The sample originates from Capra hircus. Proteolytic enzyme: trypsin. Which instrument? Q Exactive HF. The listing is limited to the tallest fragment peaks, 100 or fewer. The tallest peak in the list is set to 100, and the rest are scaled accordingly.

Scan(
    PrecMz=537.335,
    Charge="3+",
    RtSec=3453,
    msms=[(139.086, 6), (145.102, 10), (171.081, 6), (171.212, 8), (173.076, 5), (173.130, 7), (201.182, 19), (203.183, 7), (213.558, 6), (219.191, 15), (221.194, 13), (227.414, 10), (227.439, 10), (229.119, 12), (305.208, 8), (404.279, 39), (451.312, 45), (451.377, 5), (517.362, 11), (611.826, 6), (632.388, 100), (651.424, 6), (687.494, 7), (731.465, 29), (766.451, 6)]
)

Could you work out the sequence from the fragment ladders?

For precursor m/z 537.335 and charge 3+: neutral mass 1608.983 Da.

From the C-terminus, the y series, with water plus one proton (19.018) as its origin:
y1 451.312: +432.294 = K(+304.21)
y3 651.424: +200.112 = a gap that could be L/I + S, or T + V
y4 766.451: +115.027 = D
From the final y ion to the full peptide (MH+): 843.54 = an unresolved gap

b ladder (N-terminus first), start = proton (1.007):
b1 404.279: +403.272 = V with the terminal +304.21
b2 517.362: +113.083 = L/I
b3 632.388: +115.026 = D
b4 731.465: +99.077 = V

b 731.465 plus y 766.451 differs from the neutral mass plus two protons by 113.08 = L/I

That gives (itraq8)-VLDVLD{200.112}K(itraq8); these steps do not settle the rest. Read L as L or I.

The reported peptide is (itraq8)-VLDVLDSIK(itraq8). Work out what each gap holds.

- SI: calculated 200.116, observed 200.112
Calculated mass 1608.991 Da; observed 1608.983 Da.

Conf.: secure, 99%
Matched peaks: 229.119 [internal-LD] | 305.208 [tag ion] | 404.279 [b1] | 451.312 [y1] | 517.362 [b2] | 632.388 [b3] | 651.424 [y3] | 731.465 [b4] | 766.451 [y4]